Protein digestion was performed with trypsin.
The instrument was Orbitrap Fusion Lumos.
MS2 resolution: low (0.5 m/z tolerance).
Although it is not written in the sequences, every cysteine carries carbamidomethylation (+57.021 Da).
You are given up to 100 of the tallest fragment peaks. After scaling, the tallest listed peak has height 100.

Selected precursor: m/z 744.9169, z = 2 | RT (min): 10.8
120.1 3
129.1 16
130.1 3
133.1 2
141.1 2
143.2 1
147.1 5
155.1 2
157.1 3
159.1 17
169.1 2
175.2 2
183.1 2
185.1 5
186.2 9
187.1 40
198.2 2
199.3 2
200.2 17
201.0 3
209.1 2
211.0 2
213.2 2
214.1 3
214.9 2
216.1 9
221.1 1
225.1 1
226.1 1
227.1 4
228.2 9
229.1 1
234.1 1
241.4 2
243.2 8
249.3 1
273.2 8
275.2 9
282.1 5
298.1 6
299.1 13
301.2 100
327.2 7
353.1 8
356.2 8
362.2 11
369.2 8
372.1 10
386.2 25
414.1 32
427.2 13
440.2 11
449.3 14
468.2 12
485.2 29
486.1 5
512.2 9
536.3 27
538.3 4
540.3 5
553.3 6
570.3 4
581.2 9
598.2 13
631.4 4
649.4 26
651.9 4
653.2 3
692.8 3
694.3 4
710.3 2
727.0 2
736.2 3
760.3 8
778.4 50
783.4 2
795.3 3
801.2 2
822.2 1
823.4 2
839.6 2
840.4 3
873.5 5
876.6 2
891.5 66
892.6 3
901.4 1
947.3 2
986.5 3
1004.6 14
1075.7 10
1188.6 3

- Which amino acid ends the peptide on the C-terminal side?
  It is lysine (K).

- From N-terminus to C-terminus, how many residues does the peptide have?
  14 residues in total.

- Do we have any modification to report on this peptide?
  No, none.

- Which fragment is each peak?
  147.1 = y1 +K, 275.2 = y2 +K, 362.2 = y3 +S, 449.3 = y4 +S, 536.3 = y5 +S, 649.4 = y6 +L, 778.4 = y7 +E, 891.5 = y8 +L, 1004.6 = y9 +L, 1075.7 = y10 +A, 538.3 = y10^2, 1188.6 = y11 +I, 651.9 = y12^2 +N, 187.1 = b2 +DA, 301.2 = b3 +N, 414.1 = b4 +I, 485.2 = b5 +A, 598.2 = b6 +L, 840.4 = b8 +LE, 129.1 = y1-18, 631.4 = y6-18, 760.3 = y7-18, 873.5 = y8-18, 986.5 = y9-18, 169.1 = b2-18, 468.2 = b5-17, 581.2 = b6-17, 694.3 = b7-17, 823.4 = b8-17, 159.1 = a2, 273.2 = a3, 386.2 = a4, 570.3 = a6, 486.1 = b5 13C, 892.6 = y8 13C

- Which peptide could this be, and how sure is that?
  DANIALLELSSSKK
Estimated probability: 0.99
Could also be: none in contention